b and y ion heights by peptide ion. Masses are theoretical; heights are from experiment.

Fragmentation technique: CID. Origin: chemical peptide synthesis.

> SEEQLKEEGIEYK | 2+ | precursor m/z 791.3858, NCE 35
mass: 310.176 intensity: 51 assignment: y2
mass: 346.124 intensity: 10 assignment: b3
mass: 369.687 intensity: 4 assignment: y6^2
mass: 422.706 intensity: 4 assignment: b7^2
mass: 439.219 intensity: 18 assignment: y3
mass: 474.183 intensity: 15 assignment: b4
mass: 498.256 intensity: 2 assignment: y8^2
mass: 515.738 intensity: 3 assignment: b9^2
mass: 552.303 intensity: 10 assignment: y4
mass: 554.798 intensity: 2 assignment: y9^2
mass: 572.280 intensity: 3 assignment: b10^2
mass: 587.267 intensity: 28 assignment: b5
mass: 609.324 intensity: 55 assignment: y5
mass: 618.827 intensity: 17 assignment: y10^2
mass: 636.801 intensity: 3 assignment: b11^2
mass: 683.348 intensity: 100 assignment: y11^2
mass: 715.362 intensity: 9 assignment: b6
mass: 718.333 intensity: 4 assignment: b12^2
mass: 738.367 intensity: 39 assignment: y6
mass: 747.870 intensity: 8 assignment: y12^2
mass: 844.405 intensity: 20 assignment: b7
mass: 867.409 intensity: 77 assignment: y7
mass: 973.447 intensity: 27 assignment: b8
mass: 995.504 intensity: 83 assignment: y8
mass: 1030.469 intensity: 7 assignment: b9
mass: 1108.589 intensity: 45 assignment: y9
mass: 1143.553 intensity: 21 assignment: b10
mass: 1236.647 intensity: 8 assignment: y10
mass: 1272.595 intensity: 49 assignment: b11
mass: 1365.690 intensity: 5 assignment: y11
mass: 1435.659 intensity: 15 assignment: b12

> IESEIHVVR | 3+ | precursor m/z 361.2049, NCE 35
mass: 312.203 intensity: 14 assignment: y5^2
mass: 420.240 intensity: 40 assignment: y7^2
mass: 459.209 intensity: 3 assignment: b4
mass: 484.762 intensity: 100 assignment: y8^2
mass: 510.315 intensity: 8 assignment: y4
mass: 623.399 intensity: 4 assignment: y5

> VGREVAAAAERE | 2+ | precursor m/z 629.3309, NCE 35
mass: 304.162 intensity: 41 assignment: y2
mass: 313.198 intensity: 22 assignment: b3
mass: 342.195 intensity: 1 assignment: b7^2
mass: 377.714 intensity: 3 assignment: b8^2
mass: 413.233 intensity: 3 assignment: b9^2
mass: 433.204 intensity: 8 assignment: y3
mass: 442.241 intensity: 19 assignment: b4
mass: 504.241 intensity: 17 assignment: y4
mass: 541.309 intensity: 31 assignment: b5
mass: 551.286 intensity: 18 assignment: y10^2
mass: 555.804 intensity: 74 assignment: b11^2
mass: 575.278 intensity: 32 assignment: y5
mass: 579.797 intensity: 19 assignment: y11^2
mass: 612.346 intensity: 49 assignment: b6
mass: 646.315 intensity: 44 assignment: y6
mass: 683.383 intensity: 34 assignment: b7
mass: 717.353 intensity: 84 assignment: y7
mass: 754.421 intensity: 57 assignment: b8
mass: 816.421 intensity: 61 assignment: y8
mass: 825.458 intensity: 50 assignment: b9
mass: 945.464 intensity: 65 assignment: y9
mass: 954.500 intensity: 100 assignment: b10

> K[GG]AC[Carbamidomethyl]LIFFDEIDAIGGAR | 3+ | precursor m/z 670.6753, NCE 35
mass: 246.156 intensity: 3 assignment: y2
mass: 303.178 intensity: 27 assignment: y3
mass: 314.182 intensity: 3 assignment: b2
mass: 360.199 intensity: 100 assignment: y4
mass: 386.719 intensity: 4 assignment: y8^2
mass: 424.228 intensity: 2 assignment: b6^2
mass: 451.241 intensity: 1 assignment: y9^2
mass: 473.283 intensity: 45 assignment: y5
mass: 474.213 intensity: 11 assignment: b3
mass: 497.763 intensity: 7 assignment: b7^2
mass: 508.754 intensity: 2 assignment: y10^2
mass: 544.320 intensity: 28 assignment: y6
mass: 555.276 intensity: 8 assignment: b8^2
mass: 582.288 intensity: 12 assignment: y11^2
mass: 587.297 intensity: 6 assignment: b4
mass: 619.797 intensity: 23 assignment: b9^2
mass: 655.822 intensity: 16 assignment: y12^2
mass: 659.347 intensity: 63 assignment: y7
mass: 676.339 intensity: 2 assignment: b10^2
mass: 700.381 intensity: 31 assignment: b5
mass: 712.364 intensity: 6 assignment: y13^2
mass: 733.853 intensity: 19 assignment: b11^2
mass: 768.906 intensity: 4 assignment: y14^2
mass: 769.371 intensity: 45 assignment: b12^2
mass: 772.431 intensity: 25 assignment: y8
mass: 825.913 intensity: 59 assignment: b13^2
mass: 847.449 intensity: 19 assignment: b6
mass: 848.922 intensity: 7 assignment: y15^2
mass: 854.424 intensity: 22 assignment: b14^2
mass: 882.935 intensity: 5 assignment: b15^2
mass: 884.440 intensity: 1 assignment: y16^2
mass: 901.474 intensity: 6 assignment: y9
mass: 918.453 intensity: 6 assignment: b16^2
mass: 994.518 intensity: 7 assignment: b7
mass: 1016.501 intensity: 7 assignment: y10
mass: 1109.545 intensity: 4 assignment: b8
mass: 1163.569 intensity: 2 assignment: y11
mass: 1238.587 intensity: 5 assignment: b9